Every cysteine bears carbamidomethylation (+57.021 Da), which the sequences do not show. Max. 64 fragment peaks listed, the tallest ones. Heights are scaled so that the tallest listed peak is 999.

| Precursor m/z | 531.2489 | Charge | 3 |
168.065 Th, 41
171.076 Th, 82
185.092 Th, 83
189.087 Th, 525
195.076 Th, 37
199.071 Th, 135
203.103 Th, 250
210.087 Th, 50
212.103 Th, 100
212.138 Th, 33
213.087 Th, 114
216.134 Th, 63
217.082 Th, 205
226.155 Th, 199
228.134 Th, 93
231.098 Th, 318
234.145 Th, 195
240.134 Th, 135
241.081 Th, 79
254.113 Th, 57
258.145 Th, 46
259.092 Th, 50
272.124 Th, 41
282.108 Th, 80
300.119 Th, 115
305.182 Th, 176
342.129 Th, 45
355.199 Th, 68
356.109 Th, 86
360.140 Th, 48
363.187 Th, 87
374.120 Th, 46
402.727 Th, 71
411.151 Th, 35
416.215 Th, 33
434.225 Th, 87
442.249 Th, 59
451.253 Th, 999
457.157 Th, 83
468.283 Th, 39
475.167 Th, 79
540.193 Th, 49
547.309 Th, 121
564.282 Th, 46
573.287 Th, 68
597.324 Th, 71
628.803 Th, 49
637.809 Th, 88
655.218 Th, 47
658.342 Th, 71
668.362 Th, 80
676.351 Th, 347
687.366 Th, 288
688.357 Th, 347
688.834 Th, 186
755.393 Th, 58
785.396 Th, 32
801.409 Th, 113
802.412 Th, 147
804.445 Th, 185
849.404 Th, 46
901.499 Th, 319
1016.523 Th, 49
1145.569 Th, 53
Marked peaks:
y8(2+)	451.253
a2	189.087
y6	676.351
y8	901.499
internal TE	231.098
internal TT	203.103
b2	217.082
internal PK	226.155
y2	234.145
y7	804.445
y3	305.182
b2-18	199.071
y5	547.309
b3-18	300.119
internal DP	213.087
y11(2+)	637.809
y4	434.225
internal EED-18	356.109
internal DP-28	185.092
internal PKELEA	668.362
internal EE-18	241.081
internal TEED	475.167
y7(2+)	402.727
y6-18	658.342
internal PKELE	597.324
y10(2+)	573.287
internal PKE	355.199
y2-18	216.134
y8-18(2+)	442.249
y10	1145.569
internal EE	259.092
y9	1016.523
y11-18(2+)	628.803
internal TEE	360.140
internal EED	374.120
y10-18(2+)	564.282
internal EDP	342.129
internal PKEL	468.283
y4-18	416.215
Likeliest peptide: DTTEEDPKELEASK (prob. 0.99)
Molecular formula: C65H106N16O30 | Monoisotopic mass: 1590.7261 Da | Share of listed intensity explained: 71% | Backbone bonds with an ion: 11 of 13 | Protein: Succinate--CoA ligase [ADP-forming] subunit beta (sucC, Q5LXC4) | Organism: Ruegeria pomeroyi | Observed mass: 1590.725 Da
Probable co-eluting peptide: GSINPNISEK [z=2] - b3 258.145, y3 363.187, y6 687.366, y7 801.409

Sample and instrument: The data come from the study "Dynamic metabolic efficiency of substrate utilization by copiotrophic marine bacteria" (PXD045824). Species listed for the study: Alteromonas macleodii and Ruegeria pomeroyi DSS-3. Recorded for this sample: strain: DSS-3; material: cells; medium: acetate. Cleavage enzyme: trypsin. The instrument in this experiment was Orbitrap Fusion.